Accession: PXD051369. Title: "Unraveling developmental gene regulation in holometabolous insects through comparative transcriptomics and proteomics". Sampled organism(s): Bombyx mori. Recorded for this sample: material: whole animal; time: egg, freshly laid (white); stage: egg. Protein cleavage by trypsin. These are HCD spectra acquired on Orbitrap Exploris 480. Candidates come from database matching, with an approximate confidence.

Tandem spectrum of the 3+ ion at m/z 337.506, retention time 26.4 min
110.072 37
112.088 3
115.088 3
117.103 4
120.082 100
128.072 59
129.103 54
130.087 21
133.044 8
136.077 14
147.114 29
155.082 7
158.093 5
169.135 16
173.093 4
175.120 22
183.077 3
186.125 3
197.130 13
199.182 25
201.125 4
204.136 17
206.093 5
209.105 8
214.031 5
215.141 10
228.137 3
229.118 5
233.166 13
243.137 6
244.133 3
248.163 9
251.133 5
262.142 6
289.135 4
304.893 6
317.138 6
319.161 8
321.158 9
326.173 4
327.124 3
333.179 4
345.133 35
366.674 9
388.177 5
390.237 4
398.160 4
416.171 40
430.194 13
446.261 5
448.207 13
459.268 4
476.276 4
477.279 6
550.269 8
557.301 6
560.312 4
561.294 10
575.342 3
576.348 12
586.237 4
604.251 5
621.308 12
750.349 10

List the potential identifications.
FIEAC(+57.02)KDK
How sure: 99%

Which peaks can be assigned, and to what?
  120.082 immonium F
  129.103 y1-H2O
  130.087 y1-NH3
  133.044 immonium C(cam)
  147.114 y1
  233.166 a2
  244.133 y2-H2O
  262.142 y2
  366.674 b6-NH3^2
  390.237 y3
  550.269 y4
  621.308 y5
  750.349 y6